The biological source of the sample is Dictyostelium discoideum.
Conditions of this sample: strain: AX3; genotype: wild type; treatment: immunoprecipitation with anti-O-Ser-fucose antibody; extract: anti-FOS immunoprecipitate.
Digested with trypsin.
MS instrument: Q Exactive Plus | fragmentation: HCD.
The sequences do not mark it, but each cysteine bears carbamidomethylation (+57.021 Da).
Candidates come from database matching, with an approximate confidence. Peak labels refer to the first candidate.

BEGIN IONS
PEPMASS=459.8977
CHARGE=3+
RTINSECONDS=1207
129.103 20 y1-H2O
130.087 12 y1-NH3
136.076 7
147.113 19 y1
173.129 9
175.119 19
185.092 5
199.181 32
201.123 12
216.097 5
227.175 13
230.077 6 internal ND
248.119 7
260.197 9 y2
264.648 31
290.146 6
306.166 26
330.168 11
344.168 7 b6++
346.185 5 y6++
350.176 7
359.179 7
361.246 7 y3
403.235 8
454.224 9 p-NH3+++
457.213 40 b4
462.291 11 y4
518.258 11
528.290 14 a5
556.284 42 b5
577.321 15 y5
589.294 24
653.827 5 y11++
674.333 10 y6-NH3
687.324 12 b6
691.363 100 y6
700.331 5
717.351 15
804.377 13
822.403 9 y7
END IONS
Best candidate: ANRDVMNDTTLK
Confidence: near certain
Next best: none close
Elemental formula: C55H96N18O21S; Calculated mass: 1376.6718 Da; Bond coverage: 9 of 11; From protein: Guanine nucleotide-binding protein subunit beta (gpbA, P36408); Observed mass: 1376.671 Da